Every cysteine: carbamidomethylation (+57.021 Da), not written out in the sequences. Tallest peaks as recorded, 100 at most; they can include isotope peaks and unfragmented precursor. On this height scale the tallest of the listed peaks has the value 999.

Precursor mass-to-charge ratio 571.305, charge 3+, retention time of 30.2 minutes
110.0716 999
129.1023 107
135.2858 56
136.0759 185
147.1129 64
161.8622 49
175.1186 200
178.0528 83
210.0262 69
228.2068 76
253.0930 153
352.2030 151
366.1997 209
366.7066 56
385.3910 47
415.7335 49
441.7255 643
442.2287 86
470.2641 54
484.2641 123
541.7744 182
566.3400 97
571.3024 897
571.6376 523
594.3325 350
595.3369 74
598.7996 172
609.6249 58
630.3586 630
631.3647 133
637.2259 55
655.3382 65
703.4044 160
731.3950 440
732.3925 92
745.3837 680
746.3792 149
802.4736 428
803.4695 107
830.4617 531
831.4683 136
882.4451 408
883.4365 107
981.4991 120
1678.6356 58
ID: [Acetyl]-AVRPQHVHDGGIVER, probability 99%
Mods: acetylation on the N-terminus
Calculated monoisotopic mass: 1710.8914 Da
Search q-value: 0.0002
Measured neutral mass: 1710.893 Da
Peak identities: 175.12 y1+, 630.36 y6+, 745.38 y7+, 882.45 y8+, 441.73 y8++, 981.50 y9+, 594.33 b5+, 731.40 b6+, 366.20 b6++, 830.46 b7+, 415.73 b7++, 484.26 b8++, 541.77 b9++, 598.80 b11++, 655.34 b12++, 352.20 b3-NH3+, 566.34 a5+, 571.30 parent+++, 253.09 internal HD, 110.07 imm. H, 442.23 y8++ M+1, 571.64 parent+++ M+1, 595.34 b5+ M+1, 631.36 y6+ M+1, 732.39 b6+ M+1, 831.47 b7+ M+1

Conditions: The protease here was trypsin. Spectra were recorded on Q Exactive using HCD fragmentation.